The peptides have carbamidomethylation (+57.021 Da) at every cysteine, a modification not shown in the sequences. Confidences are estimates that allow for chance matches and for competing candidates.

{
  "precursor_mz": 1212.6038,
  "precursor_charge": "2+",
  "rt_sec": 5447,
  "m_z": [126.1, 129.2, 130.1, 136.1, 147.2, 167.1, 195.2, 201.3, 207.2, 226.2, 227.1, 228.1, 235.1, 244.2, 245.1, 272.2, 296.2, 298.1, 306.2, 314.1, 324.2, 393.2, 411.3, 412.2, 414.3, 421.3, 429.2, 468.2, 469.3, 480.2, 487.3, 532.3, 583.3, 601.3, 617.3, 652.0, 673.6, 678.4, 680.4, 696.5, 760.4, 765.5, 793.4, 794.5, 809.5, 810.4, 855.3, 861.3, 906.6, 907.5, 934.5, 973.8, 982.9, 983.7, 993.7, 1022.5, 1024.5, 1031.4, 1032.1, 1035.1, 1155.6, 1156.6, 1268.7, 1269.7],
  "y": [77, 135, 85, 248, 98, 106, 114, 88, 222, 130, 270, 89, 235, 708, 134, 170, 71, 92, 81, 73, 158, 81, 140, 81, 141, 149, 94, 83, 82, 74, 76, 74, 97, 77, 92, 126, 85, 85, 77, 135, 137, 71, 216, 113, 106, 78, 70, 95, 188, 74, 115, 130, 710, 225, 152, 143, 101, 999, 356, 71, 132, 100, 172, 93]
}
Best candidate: YAEPPPESTAIIMYTSGTTGLPK (confidence 99%)
Chemical formula: C109H170N24O36S; Precursor error: +0.0 ppm; Explained intensity: 43%; Cleavages seen: 11 of 22; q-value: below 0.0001; Source protein: Acyl-CoA synthase (MSMEG_5114, A0R2H4); Protein's organism: Mycolicibacterium smegmatis; Neutral mass: 2423.193 Da
Annotation: y1 (147.2), y2 (244.2), y4 (414.3), y8 (760.4), y9 (861.3), y10 (1024.5), y11 (1155.6), y12 (1268.7), y19^2 (982.9), y20^2 (1031.4), b2 (235.1), y1-H2O (129.2), y2-H2O (226.2), y2-NH3 (227.1), a2 (207.2)

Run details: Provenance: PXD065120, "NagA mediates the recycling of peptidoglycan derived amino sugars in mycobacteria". The biological material was derived from Mycolicibacterium smegmatis. Recorded for this sample: material: whole cells; medium: Middlebrook 7H9; time: mid-exponential phase (OD600 0.8); genotype: wild type. Peptides were generated by digestion with trypsin. What were the spectra measured on? Orbitrap Fusion. Fragment masses are of low resolution, good to about 0.5 m/z.